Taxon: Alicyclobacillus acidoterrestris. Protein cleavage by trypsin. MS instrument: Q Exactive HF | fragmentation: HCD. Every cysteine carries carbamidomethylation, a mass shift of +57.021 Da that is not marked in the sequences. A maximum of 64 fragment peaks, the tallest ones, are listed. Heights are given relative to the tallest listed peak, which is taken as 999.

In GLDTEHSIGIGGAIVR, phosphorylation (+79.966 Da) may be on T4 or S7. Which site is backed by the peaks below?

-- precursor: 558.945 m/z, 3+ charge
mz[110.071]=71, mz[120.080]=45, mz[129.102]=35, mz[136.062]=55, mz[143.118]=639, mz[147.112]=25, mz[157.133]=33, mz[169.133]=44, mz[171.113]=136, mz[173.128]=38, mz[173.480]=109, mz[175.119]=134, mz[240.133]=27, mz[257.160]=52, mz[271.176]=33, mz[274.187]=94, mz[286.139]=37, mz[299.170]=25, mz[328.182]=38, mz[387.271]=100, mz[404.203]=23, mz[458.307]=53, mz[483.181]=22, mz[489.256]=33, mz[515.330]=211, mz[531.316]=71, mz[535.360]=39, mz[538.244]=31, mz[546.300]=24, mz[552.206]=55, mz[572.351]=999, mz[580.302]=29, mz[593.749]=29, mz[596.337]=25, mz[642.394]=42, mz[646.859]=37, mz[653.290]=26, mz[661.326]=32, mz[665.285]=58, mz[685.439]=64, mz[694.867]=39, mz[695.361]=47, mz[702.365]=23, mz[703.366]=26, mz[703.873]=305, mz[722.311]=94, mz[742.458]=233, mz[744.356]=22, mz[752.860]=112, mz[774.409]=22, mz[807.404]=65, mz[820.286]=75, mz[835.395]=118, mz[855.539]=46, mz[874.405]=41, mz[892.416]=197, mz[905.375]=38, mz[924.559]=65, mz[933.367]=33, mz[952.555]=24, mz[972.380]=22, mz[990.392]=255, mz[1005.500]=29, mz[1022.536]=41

The assignment to S7 agrees with y11(2+) at 580.302, b6 at 653.290 and y10 at 1022.536, while the assignment to T4 does not. GLDTEHS(+79.97)IGIGGAIVR, with S7 as the site.

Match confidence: very high, 99%
Peak assignments: y1 = 175.119; y2 = 274.187; y3 = 387.271; y4 = 458.307; y5 = 515.330; y6 = 572.351; y7 = 685.439; y8 = 742.458; y9 = 855.539; y10 = 1022.536; y11(2+) = 580.302; y14(2+) = 752.860; b2 = 171.113; b3 = 286.139; b6 = 653.290; b7 = 820.286; b8 = 933.367; b9 = 990.392; y2-NH3 = 257.160; y10-H3PO4 = 924.559; y11-H3PO4(2+) = 531.316; y14-H3PO4(2+) = 703.873; b7-H3PO4 = 722.311; b8-H3PO4 = 835.395; b9-H3PO4 = 892.416; b9-H2O = 972.380; b10-H3PO4 = 1005.500; a2 = 143.118; a8 = 905.375; int(IGGA) = 299.170; int(DTEH) = 483.181; immonium H = 110.071